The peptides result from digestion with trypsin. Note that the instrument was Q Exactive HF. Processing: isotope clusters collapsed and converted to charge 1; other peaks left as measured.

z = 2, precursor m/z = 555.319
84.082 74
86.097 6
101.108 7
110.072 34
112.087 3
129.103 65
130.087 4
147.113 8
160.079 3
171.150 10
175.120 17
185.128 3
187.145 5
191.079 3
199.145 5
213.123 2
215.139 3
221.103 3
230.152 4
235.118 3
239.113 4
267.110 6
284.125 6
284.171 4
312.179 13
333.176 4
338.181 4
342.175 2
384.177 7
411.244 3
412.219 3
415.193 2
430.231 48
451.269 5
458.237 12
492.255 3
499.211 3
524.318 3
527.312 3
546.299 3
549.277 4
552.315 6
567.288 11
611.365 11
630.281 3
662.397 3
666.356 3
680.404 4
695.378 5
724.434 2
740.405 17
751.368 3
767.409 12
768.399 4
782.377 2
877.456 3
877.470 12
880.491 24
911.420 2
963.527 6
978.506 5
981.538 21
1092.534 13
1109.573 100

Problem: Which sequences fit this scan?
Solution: KTITVHPGEK - 0.99

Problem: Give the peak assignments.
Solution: 84.082 (imm. K-NH3), 86.097 (imm. L/I), 101.108 (a1), 110.072 (imm. H), 129.103 (y1-H2O), 130.087 (y1-NH3), 147.113 (y1), 213.123 (b2-NH3), 230.152 (b2), 284.125 (internal PGE), 333.176 (y3), 338.181 (internal TVH), 412.219 (y4-H2O), 430.231 (y4), 451.269 (internal ITVH), 549.277 (y5-H2O), 567.288 (y5), 662.397 (b6-H2O), 666.356 (y6), 680.404 (b6), 767.409 (y7), 880.491 (y8), 963.527 (b9), 981.538 (y9)

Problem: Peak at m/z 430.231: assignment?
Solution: Assignment for m/z 430.231: y4, i.e. the last 4 residues (PGEK), charge 1+.